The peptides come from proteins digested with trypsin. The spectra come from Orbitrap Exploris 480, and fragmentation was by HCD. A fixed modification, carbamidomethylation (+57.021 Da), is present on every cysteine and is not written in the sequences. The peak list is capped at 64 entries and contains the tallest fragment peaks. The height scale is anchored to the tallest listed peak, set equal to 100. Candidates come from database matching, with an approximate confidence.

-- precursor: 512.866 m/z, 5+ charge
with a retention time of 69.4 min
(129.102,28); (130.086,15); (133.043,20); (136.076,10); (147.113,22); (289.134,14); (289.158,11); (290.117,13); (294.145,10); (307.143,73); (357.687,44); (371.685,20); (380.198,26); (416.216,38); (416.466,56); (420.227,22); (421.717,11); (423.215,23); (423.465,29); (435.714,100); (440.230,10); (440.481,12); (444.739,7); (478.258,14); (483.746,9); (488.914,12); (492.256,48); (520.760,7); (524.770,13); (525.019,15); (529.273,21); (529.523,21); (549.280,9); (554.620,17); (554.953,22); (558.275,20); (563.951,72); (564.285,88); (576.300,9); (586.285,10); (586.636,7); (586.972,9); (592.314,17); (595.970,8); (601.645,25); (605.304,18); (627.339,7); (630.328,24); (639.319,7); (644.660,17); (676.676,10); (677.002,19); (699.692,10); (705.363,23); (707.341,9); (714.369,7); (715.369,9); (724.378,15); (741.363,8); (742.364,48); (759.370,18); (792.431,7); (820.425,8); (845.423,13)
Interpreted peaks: {"y1-H2O": 129.102, "y1-NH3": 130.086, "immonium C(cam)": 133.043, "immonium Y": 136.076, "y1": 147.113, "y2-H2O": 289.134, "y2-NH3": 290.117, "y2": 307.143, "b6(2+)": 371.685, "y3": 420.227, "b7(2+)": 435.714, "b8-NH3(2+)": 483.746, "b12(3+)": 488.914, "b8(2+)": 492.256, "b14(3+)": 563.951, "b14(3+) isotope": 564.285, "b10(2+)": 586.285, "b15(3+)": 601.645, "b5": 605.304, "y5-NH3": 630.328, "b17(3+)": 676.676, "b18(3+)": 714.369, "y12-NH3(2+)": 715.369, "y6-NH3": 741.363, "b6": 742.364, "b14(2+)": 845.423}
Peptide call: ADRVYHQLMGHRPQLE[Dehydrated]NLLCK
Confidence: very likely
PTMs: dehydration on E16; Calculated mass: 2559.2951 Da; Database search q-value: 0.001; Neutral mass: 2559.294 Da; Stretches of unproven order: A1-Y5, M9-G10, H11-R12, P13-Q14, E16-N17